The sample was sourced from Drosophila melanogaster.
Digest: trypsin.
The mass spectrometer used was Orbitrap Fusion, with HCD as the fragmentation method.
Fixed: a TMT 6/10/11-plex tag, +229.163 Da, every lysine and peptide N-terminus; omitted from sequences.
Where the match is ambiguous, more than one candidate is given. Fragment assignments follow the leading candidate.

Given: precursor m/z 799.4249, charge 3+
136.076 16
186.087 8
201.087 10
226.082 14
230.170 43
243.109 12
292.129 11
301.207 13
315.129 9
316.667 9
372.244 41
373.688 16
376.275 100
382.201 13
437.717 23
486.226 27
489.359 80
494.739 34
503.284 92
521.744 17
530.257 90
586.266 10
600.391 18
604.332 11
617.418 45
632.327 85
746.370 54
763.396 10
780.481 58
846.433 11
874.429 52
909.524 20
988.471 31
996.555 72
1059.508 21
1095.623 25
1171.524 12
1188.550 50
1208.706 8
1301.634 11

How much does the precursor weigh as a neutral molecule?
It is 2395.253 Da, since (m/z − 1.00728) × 3 gives that value.

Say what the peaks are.
376.275 [y1]; 489.359 [y2]; 617.418 [y3]; 780.481 [y4]; 909.524 [y5]; 996.555 [y6]; 1095.623 [y7]; 1208.706 [y8]; 301.207 [b1]; 372.244 [b2]; 503.284 [b3]; 632.327 [b4]; 746.370 [b5]; 874.429 [b6]; 988.471 [b7]; 1059.508 [b8]; 1188.550 [b9]; 1301.634 [b10]; 600.391 [y3-NH3]; 1171.524 [b9-NH3]; 604.332 [a4]; 846.433 [a6]; 186.087 [NA internal]; 201.087 [AE internal]; 243.109 [NQ internal]; 292.129 [YQ internal]; 315.129 [NAE internal]; 136.076 [imm Y]; 230.170 [whole tag]

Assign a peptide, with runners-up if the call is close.
AAMENQNAELVSEYQLK
Match confidence: 99%
Alternative assignments: none

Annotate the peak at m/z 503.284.
The peak at m/z 503.284 belongs to b3, i.e. the first 3 residues (AAM), charge 1+.

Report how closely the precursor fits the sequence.
By calculation the m/z is 799.4226, which means an error of +2.9 ppm.